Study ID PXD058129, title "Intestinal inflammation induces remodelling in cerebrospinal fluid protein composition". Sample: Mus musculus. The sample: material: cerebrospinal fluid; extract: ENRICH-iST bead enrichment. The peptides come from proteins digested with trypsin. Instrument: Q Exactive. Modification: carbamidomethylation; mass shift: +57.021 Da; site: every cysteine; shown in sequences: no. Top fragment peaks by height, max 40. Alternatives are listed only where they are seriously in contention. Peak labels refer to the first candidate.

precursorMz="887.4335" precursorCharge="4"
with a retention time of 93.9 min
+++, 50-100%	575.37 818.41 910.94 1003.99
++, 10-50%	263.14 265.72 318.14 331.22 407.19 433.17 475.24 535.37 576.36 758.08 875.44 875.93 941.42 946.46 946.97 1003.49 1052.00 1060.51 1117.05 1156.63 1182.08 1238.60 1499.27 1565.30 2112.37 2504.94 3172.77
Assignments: 331.22 y2, 946.46 y7, 818.41 y13++, 875.44 y14++, 910.94 y15++, 1003.49 y17++, 1060.51 y18++, 1117.05 y19++, 407.19 b4, 1052.00 y18-NH3++, 318.14 b3-H2O, 1003.99 y17++ iso1
Interpretation: ATYATSDFTLLELNNAANPAFNLFWAGWDRR picked at isotope +1 [30%]
Observed mass: 3545.705 Da (M+1 peak)